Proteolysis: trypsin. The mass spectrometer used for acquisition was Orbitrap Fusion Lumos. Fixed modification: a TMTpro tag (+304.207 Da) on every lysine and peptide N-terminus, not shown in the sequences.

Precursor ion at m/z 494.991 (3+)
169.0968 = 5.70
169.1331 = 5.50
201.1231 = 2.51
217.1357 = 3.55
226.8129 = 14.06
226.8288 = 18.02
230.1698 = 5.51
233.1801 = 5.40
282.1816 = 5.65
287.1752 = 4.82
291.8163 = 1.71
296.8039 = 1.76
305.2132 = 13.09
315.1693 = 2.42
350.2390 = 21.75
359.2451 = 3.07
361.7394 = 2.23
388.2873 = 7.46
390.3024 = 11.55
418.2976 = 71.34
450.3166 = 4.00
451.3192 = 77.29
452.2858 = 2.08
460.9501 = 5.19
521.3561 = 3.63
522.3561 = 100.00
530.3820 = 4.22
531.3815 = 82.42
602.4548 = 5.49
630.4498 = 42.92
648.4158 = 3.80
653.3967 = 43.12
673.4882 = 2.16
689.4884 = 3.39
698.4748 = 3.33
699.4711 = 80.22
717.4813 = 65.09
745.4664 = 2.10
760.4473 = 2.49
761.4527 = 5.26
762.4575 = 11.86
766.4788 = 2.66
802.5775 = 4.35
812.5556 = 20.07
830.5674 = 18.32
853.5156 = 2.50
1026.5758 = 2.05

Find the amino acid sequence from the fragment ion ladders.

Taking the precursor at m/z 494.991 with its charge of 3+, we get a neutral mass of 1481.951 Da.

y series, C-terminal residue first, counted from water plus a proton (19.018):
y1 451.3192: +432.3014 = K(+304.21)
y2 522.3561: +71.0369 = A
y3 653.3967: +131.0406 = M
y4 766.4788: +113.0821 = L/I
y5 853.5156: +87.0368 = S
Step from the final y ion to the whole peptide (MH+): 629.44 = a gap, not read here

From the N-terminus, the b series, with one proton (1.007) as its origin:
b1 418.2976: +417.2903 = L/I with the terminal +304.21
b2 531.3815: +113.0839 = L/I
b3 630.4498: +99.0683 = V
b4 717.4813: +87.0315 = S
b5 830.5674: +113.0861 = L/I
Gap from the last b ion to MH+ - H2O: 634.38 = a gap, not read here

With a calculated mass of 1481.950 Da, IIVSLMAK is the matched peptide. The masses do not tell L from I, so that choice is not read from the ladders.

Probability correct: 0.99
Ion assignments:
201.1231  int. SL
305.2132  whole tag
390.3024  a(1)
418.2976  b(1)
451.3192  y(1)
522.3561  y(2)
531.3815  b(2)
602.4548  a(3)
630.4498  b(3)
653.3967  y(3)
689.4884  a(4)
699.4711  b(4)-H2O
717.4813  b(4)
766.4788  y(4)
812.5556  b(5)-H2O
830.5674  b(5)
853.5156  y(5)